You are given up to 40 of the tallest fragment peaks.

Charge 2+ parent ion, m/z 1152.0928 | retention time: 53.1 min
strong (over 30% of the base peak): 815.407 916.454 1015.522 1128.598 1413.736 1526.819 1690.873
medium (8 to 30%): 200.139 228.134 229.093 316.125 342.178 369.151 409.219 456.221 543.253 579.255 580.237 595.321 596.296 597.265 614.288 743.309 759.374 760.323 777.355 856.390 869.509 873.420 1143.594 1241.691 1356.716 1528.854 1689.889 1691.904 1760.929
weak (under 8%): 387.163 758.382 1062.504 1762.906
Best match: NINNSAYLGDLLVTGYSVFSR (prob. 0.99)
Modified residues: none | Monoisotopic mass: 2302.1594 Da | Intensity explained: 81% | Bonds covered: 16 of 20 | Measured neutral mass: 2302.171 Da | Residues the ladder does not order: N1-I2, S17-V18, F19-R21
Fragment ions: y13 = 1413.736, y8 = 916.454, y9 = 1015.522, y14 = 1526.819, y10 = 1128.598, y7 = 815.407, y15 = 1689.889, a2 = 200.139, b2 = 228.134, y5 = 595.321, b7-NH3 = 760.323, b5 = 543.253, y11 = 1241.691, y3 = 409.219, b6-NH3 = 597.265, y12 = 1356.716, b7 = 777.355, y16 = 1760.929, b4 = 456.221, b8-NH3 = 873.420, b6 = 614.288, internal-NN = 229.093, internal-NNS = 316.125, b3 = 342.178, y6 = 758.382, internal-NNSA = 387.163

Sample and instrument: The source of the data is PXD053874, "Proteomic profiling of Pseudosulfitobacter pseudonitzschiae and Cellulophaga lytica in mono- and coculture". Species in the dataset: Cellulophaga lytica and Pseudosulfitobacter pseudonitzschiae. Experimental condition: material: cells from agar colonies; medium: RMAR agar (1.2% agar). enzyme=trypsin. The instrument was Orbitrap Exploris 480, and the fragmentation method was HCD.